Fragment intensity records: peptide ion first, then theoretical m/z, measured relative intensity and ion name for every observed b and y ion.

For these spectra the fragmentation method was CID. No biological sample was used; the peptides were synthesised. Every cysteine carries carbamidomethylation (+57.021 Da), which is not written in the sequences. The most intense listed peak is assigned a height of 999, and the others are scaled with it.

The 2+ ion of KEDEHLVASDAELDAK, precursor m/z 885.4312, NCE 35
258.1448	5	b2
333.1768	79	y3
373.1718	397	b3
446.2609	176	y4
460.2220	15	y9 2+
502.2144	65	b4
505.2511	13	b9 2+
566.2982	14	y11 2+
575.3035	61	y5
598.2831	38	b11 2+
634.8277	20	y12 2+
639.2733	333	b5
646.3406	529	y6
662.8044	52	b12 2+
699.3490	35	y13 2+
719.3464	43	b13 2+
752.3574	625	b6
756.8625	223	y14 2+
761.3676	148	y7
776.8599	376	b14 2+
812.3785	424	b15 2+
821.3837	422	y15 2+
848.3996	450	y8
851.4258	892	b7
919.4367	999	y9
922.4629	310	b8
1009.4949	97	b9
1018.5051	772	y10
1124.5219	408	b10
1131.5892	365	y11
1195.5590	62	b11
1268.6481	275	y12
1324.6016	169	b12
1397.6907	168	y13
1437.6857	124	b13
1512.7177	48	y14
1552.7125	405	b14
1623.7496	60	b15
1641.7603	15	y15

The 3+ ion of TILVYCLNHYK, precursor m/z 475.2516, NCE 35
147.1128	17	y1
215.1390	122	b2
281.1426	1	y4 2+
310.1761	6	y2
328.2231	18	b3
337.6847	4	y5 2+
417.7000	5	y6 2+
427.2915	10	b4
447.2350	32	y3
499.2317	44	y7 2+
548.7659	106	y8 2+
557.7893	14	b9 2+
561.2780	7	y4
590.3548	3	b5
605.3079	999	y9 2+
639.3210	7	b10 2+
661.8499	20	y10 2+
674.3621	160	y5
750.3855	1	b6
834.3927	1	y6
863.4695	1	b7
997.4560	5	y7

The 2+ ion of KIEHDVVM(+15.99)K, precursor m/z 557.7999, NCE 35
294.1482	104	y2
312.1610	57	b5 2+
371.2289	264	b3
393.2166	46	y3
411.2294	799	b7 2+
437.2104	249	y7 2+
484.7471	289	b8 2+
492.2850	274	y4
493.7524	569	y8 2+
508.2878	999	b4
607.3120	107	y5
623.3148	138	b5
722.3832	49	b6
744.3709	426	y6
821.4516	114	b7
873.4135	362	y7
968.4870	487	b8
986.4976	199	y8

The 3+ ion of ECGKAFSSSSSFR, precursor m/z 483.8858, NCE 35
175.1190	42	y1
205.1133	39	y3 2+
238.1021	10	b4 2+
248.6293	60	y4 2+
290.0805	33	b2
292.1454	97	y5 2+
322.1874	95	y2
335.6614	96	y6 2+
347.1020	19	b3
347.1549	19	b6 2+
379.1774	71	y7 2+
409.2194	347	y3
452.7116	111	y8 2+
475.1969	163	b4
477.7029	999	b9 2+
488.2302	4	y9 2+
496.2514	536	y4
521.2189	22	b10 2+
552.2776	36	y10 2+
580.7884	402	y11 2+
583.2834	374	y5
660.8037	26	y12 2+
670.3155	158	y6
693.3025	10	b6
757.3475	68	y7
780.3345	21	b7
867.3665	16	b8
904.4159	2	y8
954.3986	1	b9
975.4531	4	y9
1041.4305	1	b10

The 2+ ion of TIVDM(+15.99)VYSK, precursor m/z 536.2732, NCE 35
215.1390	213	b2
234.1448	35	y2
314.2074	38	b3
322.1596	4	y5 2+
379.6731	2	y6 2+
397.2082	45	y3
429.2073	114	y7 2+
429.2344	114	b4
485.7493	14	y8 2+
496.2766	28	y4
576.2698	14	b5
643.3120	29	y5
675.3382	22	b6
758.3389	183	y6
838.4015	33	b7
857.4073	999	y7
925.4335	45	b8
970.4914	3	y8